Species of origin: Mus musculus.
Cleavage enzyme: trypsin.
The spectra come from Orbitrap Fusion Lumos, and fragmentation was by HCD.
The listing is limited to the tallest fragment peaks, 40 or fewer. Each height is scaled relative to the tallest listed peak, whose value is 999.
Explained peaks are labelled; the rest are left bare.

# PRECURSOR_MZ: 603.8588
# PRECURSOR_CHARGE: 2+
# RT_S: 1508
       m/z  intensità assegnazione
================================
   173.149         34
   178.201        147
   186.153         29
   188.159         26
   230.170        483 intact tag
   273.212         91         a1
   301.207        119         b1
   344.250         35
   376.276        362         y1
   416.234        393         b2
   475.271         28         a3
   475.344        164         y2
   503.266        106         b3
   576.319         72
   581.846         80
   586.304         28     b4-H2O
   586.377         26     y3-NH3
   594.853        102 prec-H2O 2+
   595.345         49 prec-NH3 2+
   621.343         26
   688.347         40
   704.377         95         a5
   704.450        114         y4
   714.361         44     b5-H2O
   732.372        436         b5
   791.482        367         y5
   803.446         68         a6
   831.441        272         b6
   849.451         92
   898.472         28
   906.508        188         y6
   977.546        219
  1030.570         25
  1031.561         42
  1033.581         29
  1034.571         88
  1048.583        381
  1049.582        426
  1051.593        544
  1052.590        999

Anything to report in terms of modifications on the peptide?
Yes. To be listed: a TMT 6/10/11-plex tag on the N-terminus and a TMT 6/10/11-plex tag on K7.

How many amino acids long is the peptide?
7 amino acid residues.

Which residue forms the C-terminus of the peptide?
It is lysine (K).

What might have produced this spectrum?
[TMT6plex]-ADSTQVK[TMT6plex] - secure, 98%

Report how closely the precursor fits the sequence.
m/z (calc) = 603.8583; error = +0.7 ppm.

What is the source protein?
Cation-independent mannose-6-phosphate receptor (Igf2r, Q07113), residues 382 to 388.

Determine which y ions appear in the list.
y1, y2, y4, y5 and y6.